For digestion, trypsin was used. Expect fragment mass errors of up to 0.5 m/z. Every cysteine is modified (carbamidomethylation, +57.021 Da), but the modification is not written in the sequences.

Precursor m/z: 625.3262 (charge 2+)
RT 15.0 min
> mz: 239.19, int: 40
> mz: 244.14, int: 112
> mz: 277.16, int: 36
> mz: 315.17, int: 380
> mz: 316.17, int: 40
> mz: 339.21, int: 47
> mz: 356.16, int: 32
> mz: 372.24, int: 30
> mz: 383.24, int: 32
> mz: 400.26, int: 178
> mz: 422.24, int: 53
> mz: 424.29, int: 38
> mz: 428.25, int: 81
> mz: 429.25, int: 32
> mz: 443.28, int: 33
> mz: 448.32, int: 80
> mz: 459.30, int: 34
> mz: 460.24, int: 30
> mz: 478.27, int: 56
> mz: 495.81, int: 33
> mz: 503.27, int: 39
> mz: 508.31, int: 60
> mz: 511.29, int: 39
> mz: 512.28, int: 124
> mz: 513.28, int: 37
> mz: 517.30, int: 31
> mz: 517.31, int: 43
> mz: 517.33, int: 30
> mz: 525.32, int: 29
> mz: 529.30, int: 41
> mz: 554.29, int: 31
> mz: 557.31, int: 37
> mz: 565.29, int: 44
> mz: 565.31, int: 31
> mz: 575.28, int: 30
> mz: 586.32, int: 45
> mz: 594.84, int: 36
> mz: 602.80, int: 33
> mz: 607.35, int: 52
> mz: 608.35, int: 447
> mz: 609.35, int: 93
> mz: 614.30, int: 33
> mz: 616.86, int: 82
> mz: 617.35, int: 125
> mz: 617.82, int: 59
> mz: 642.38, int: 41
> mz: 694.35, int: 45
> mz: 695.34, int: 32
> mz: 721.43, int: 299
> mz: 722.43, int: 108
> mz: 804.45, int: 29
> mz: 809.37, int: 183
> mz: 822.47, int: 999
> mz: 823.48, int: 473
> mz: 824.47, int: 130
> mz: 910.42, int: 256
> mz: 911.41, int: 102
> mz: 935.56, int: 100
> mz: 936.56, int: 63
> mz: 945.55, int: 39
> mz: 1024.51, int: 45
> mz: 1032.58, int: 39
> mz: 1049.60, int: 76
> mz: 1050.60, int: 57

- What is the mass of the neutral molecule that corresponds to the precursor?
  1248.638 Da, found by subtracting 1.00728 from the m/z and multiplying the difference by 2.

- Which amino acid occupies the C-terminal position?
  It is lysine (K).

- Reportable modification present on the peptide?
  Negative.

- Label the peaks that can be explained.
  315.17	b3+
400.26	a4+
428.25	b4+
429.25	b4+ isotope
448.32	y4+
511.29	b5-H2O+
512.28	b5-NH3+
513.28	b5-NH3+ isotope
525.32	y9++
529.30	b5+
608.35	y5+
609.35	y5+ isotope
642.38	b6+
721.43	y6+
722.43	y6+ isotope
804.45	y7-H2O+
822.47	y7+
823.48	y7+ isotope
935.56	y8+
936.56	y8+ isotope
1032.58	y9-NH3+
1049.60	y9+
1050.60	y9+ isotope

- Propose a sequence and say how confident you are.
  AENITLCSITK 0.99

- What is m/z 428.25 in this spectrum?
  mz=428.25; ion=b4+; description=the first 4 residues (AENI), charge 1+